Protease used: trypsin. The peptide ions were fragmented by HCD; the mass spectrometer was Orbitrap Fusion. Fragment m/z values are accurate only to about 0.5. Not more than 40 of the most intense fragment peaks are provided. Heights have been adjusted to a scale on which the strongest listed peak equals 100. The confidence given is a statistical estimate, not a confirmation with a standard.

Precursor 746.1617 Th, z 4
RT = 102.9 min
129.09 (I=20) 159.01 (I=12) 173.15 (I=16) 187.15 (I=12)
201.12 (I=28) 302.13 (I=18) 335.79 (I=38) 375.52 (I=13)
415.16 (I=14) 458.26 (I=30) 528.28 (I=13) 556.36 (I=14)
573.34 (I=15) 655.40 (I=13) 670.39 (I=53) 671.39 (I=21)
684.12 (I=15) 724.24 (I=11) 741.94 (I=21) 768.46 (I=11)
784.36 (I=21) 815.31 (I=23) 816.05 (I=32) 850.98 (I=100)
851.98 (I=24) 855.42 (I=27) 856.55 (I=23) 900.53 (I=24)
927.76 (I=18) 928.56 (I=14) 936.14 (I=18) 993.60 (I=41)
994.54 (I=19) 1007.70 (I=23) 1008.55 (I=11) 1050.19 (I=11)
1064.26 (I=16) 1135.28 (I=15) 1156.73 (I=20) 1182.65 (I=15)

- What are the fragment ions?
  458.26 -> y4; 573.34 -> y5; 670.39 -> y6; 335.79 -> y6++; 784.36 -> y7; 855.42 -> y8; 815.31 -> y14++; 850.98 -> y15++; 900.53 -> y16++; 936.14 -> y17++; 993.60 -> y18++; 1050.19 -> y19++; 1135.28 -> y21++; 201.12 -> b2; 302.13 -> b3; 415.16 -> b4; 528.28 -> b5; 1182.65 -> b12; 1007.70 -> b19++; 1064.26 -> b20++; 1156.73 -> b22++; 173.15 -> a2 or y3++; 556.36 -> b11++ or y5-NH3; 159.01 -> W immonium; 671.39 -> y6 M+1

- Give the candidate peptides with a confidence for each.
  AETLIGKGLIDAVAFGRDWIANPDLVAR
Reliability: confident, 99%